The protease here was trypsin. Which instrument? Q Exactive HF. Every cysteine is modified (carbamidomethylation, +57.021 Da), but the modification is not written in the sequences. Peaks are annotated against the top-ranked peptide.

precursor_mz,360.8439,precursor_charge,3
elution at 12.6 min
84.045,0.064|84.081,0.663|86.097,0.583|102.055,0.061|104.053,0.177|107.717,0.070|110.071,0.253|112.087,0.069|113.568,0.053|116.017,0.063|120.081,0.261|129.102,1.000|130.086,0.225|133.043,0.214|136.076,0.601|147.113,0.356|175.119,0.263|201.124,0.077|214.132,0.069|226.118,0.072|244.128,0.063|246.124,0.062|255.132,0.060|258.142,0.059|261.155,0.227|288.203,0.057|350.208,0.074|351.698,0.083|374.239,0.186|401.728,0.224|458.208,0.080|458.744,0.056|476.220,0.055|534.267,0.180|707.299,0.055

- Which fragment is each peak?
  * 147.113 = y(1) +K
* 261.155 = y(2) +N
* 374.239 = y(3) +I
* 534.267 = y(4) +C
* 258.142 = b(2) +KE
* 476.220 = b(4) +MS
* 707.299 = b(6) +AC
* 129.102 = y(1)-H2O
* 130.086 = y(1)-NH3
* 244.128 = y(2)-NH3
* 458.208 = b(4)-H2O
* 84.045 = immonium E-H2O
* 84.081 = immonium K-NH3
* 86.097 = immonium L/I
* 102.055 = immonium E
* 104.053 = immonium M
* 133.043 = immonium C(cam)

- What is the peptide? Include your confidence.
  KEMSACINK (confidence 99%)

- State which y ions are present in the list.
  y1, y2, y3 and y4.

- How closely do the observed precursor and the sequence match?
  m/z calculated: 360.8441. Resulting error: -0.4 ppm.

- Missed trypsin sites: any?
  Yes, 1; the enzyme did not cut after K1.

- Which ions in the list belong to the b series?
  b2, b4 and b6.